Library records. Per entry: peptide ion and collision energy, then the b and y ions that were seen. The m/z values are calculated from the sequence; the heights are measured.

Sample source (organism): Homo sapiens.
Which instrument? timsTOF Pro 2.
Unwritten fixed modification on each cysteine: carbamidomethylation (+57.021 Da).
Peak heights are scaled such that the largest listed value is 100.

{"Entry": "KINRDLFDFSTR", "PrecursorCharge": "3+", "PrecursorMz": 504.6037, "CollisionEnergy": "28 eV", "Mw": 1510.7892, "masses": [510.27, 444.26, 356.23, 501.77, 625.29, 692.35, 578.79, 363.20, 635.81, 885.45, 772.36, 740.44, 1000.47, 627.36, 276.17, 1149.61], "heights": [100, 66, 58, 55, 53, 52, 46, 45, 45, 33, 20, 19, 17, 10, 9, 9], "ann": ["y4", "b7++", "b3", "b8++", "y5", "y11++", "y9++", "y3", "y10++", "y7", "y6", "b6", "y8", "b5", "y2", "b9"]}

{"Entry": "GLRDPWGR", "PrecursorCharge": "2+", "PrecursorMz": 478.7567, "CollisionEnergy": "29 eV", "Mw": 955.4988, "masses": [515.27, 442.24, 232.14, 539.29, 782.39, 630.30, 327.21, 725.37], "heights": [100, 69, 43, 22, 11, 10, 5, 5], "ann": ["y4", "b4", "y2", "b5", "b7", "y5", "b3", "b6"]}

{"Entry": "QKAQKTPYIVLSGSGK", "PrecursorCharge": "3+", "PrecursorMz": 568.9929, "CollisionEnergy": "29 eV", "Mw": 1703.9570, "masses": [291.17, 435.22, 561.31, 548.30, 473.26, 685.40, 760.46, 510.79, 647.37, 625.36, 1020.57, 529.80, 1121.62, 328.20, 348.19, 724.91], "heights": [100, 93, 65, 61, 54, 53, 52, 50, 49, 39, 31, 24, 23, 18, 9, 9], "ann": ["y3", "y5", "y11++", "y6", "b8++", "b6", "y8", "y10++", "y7", "y12++", "y10", "b9++", "y11", "b3", "y4", "y14++"]}

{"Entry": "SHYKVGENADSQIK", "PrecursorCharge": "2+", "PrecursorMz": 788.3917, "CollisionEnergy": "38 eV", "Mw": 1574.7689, "masses": [516.26, 615.32, 388.16, 225.10, 475.29, 1060.53, 801.39, 1351.69, 1188.62, 388.26, 904.44, 961.46], "heights": [100, 67, 66, 64, 58, 50, 41, 38, 17, 16, 16, 16], "ann": ["b4", "b5", "b3", "b2", "y4", "y10", "b7", "y12", "y11", "y3", "y8", "y9"]}

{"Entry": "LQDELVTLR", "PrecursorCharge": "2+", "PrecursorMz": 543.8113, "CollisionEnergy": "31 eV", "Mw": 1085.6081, "masses": [488.32, 601.40, 698.37, 845.47, 389.25, 288.20, 973.53], "heights": [100, 79, 65, 59, 32, 31, 13], "ann": ["y4", "y5", "b6", "y7", "y3", "y2", "y8"]}

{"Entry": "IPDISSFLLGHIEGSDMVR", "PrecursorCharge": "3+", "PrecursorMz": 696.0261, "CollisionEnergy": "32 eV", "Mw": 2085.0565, "masses": [405.23, 1043.49, 906.43, 590.82, 1100.52, 439.26, 793.35], "heights": [100, 58, 47, 43, 23, 21, 21], "ann": ["y3", "y9", "y8", "b11++", "y10", "b4", "y7"]}

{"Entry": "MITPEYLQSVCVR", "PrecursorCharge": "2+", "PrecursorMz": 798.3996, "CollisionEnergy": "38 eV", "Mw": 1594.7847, "masses": [861.46, 976.48, 1024.52, 533.29, 434.22, 1153.57, 620.32, 748.38, 1063.51, 1250.62, 346.18, 572.27, 1351.67], "heights": [100, 95, 95, 79, 74, 74, 54, 28, 28, 28, 26, 26, 26], "ann": ["y7", "b8", "y8", "y4", "y3", "y9", "y5", "y6", "b9", "y10", "b3", "b5", "y11"]}

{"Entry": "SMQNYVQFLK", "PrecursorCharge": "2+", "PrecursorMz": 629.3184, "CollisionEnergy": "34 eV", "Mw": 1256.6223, "masses": [535.32, 634.39, 624.24, 911.50, 797.46, 407.27, 260.20, 347.14, 461.18, 1039.56], "heights": [100, 49, 48, 46, 36, 32, 22, 20, 10, 8], "ann": ["y4", "y5", "b5", "y7", "y6", "y3", "y2", "b3", "b4", "y8"]}

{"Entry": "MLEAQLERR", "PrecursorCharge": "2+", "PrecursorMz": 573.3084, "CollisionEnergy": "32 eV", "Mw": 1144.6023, "masses": [573.35, 901.48, 374.17, 573.27, 245.13, 772.44, 331.22, 971.50, 815.40], "heights": [100, 74, 61, 52, 48, 44, 41, 28, 20], "ann": ["y4", "y7", "b3", "b5", "b2", "y6", "y2", "b8", "b7"]}

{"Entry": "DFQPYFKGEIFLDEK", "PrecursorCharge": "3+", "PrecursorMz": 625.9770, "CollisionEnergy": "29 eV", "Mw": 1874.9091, "masses": [743.38, 276.16, 950.48, 504.27, 391.16, 807.41, 651.33, 743.37, 1388.71, 694.86, 488.21, 764.42, 613.33, 263.10, 391.18, 1078.58], "heights": [100, 64, 53, 44, 42, 24, 23, 23, 23, 21, 19, 13, 11, 10, 10, 10], "ann": ["y12++", "y2", "y8", "y4", "b3", "y13++", "y5", "b12++", "y11", "y11++", "b4", "y6", "y10++", "b2", "y3", "y9"]}